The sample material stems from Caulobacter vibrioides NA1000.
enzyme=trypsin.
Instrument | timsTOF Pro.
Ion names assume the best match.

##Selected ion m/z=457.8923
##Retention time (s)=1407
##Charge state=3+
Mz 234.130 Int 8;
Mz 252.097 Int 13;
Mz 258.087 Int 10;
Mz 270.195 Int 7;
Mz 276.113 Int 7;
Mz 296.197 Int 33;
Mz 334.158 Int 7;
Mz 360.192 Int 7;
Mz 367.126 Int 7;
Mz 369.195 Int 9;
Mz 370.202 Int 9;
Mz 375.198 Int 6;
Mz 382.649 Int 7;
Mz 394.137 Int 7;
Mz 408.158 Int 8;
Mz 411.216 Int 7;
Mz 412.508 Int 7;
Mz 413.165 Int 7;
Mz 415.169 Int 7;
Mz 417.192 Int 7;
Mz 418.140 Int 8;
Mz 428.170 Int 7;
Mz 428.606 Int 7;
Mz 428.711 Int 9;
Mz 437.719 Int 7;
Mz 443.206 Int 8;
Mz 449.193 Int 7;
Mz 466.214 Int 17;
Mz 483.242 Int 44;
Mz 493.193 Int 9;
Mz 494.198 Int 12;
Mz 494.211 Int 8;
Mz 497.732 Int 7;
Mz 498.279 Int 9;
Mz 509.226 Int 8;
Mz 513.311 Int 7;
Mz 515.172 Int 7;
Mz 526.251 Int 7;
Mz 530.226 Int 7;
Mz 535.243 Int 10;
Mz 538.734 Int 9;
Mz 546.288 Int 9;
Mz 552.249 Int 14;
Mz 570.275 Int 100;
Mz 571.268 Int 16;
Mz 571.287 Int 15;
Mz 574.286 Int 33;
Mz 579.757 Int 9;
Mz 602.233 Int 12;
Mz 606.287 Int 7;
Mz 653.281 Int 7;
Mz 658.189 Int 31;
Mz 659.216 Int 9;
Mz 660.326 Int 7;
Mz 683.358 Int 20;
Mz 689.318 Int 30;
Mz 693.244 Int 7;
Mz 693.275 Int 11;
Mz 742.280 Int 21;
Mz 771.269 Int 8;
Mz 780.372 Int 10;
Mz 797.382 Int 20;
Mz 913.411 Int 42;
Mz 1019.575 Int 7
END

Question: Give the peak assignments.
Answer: b(3) 296.197; y(3) 369.195; y(4)-NH3 466.214; y(4) 483.242; int VYDD 493.193; y(9)-NH3(2+) 530.226; y(9)(2+) 538.734; a(5) 546.288; y(5) 570.275; b(5) 574.286; y(10)-NH3(2+) 579.757; y(6) 683.358; b(6) 689.318; y(7)-H2O 780.372; y(8) 913.411

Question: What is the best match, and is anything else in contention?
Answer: PVVYDDLSNGHR, 99%

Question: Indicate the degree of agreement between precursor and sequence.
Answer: The theoretical m/z is 457.8932, which gives an error of -2.0 ppm.

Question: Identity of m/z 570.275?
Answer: The ion y(5) accounts for m/z 570.275: the last 5 residues (SNGHR), charge 1+.